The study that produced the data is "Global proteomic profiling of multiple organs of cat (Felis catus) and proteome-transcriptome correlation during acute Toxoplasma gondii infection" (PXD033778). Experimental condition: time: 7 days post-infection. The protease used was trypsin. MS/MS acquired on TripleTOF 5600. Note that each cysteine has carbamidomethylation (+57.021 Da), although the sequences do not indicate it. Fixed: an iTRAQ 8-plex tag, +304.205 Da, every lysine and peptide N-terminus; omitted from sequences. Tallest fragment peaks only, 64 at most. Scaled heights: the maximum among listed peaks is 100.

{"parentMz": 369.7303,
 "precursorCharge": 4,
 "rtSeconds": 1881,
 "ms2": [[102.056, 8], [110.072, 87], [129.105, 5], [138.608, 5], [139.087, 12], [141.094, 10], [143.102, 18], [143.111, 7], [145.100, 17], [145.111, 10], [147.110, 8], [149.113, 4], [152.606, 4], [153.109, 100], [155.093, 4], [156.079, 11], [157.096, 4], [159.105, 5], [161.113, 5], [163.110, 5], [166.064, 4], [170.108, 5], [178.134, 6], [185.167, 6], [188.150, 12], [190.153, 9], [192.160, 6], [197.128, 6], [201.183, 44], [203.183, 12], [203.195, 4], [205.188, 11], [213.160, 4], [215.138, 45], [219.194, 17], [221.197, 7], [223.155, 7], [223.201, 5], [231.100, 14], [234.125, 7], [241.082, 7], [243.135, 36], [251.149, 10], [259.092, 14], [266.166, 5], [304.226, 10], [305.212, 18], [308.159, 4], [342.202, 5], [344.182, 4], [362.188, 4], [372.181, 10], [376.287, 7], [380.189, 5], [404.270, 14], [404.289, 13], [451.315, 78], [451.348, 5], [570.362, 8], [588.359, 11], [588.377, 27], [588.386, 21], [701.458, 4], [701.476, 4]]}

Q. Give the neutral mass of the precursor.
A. Subtract 1.00728 from the m/z and multiply the result by 4: 1474.892 Da.

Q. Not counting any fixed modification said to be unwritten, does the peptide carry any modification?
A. None.

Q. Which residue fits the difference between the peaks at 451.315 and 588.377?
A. That is a gap of 137.062, so it matches histidine (H) (residue mass 137.059).

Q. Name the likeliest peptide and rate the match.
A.
1. VLEELHK (0.95)

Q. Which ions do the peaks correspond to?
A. 102.056 -> immonium E | 110.072 -> immonium H | 305.212 -> tag ion | 376.287 -> a1 | 404.289 -> b1 | 451.315 -> y1 | 588.377 -> y2 | 701.458 -> y3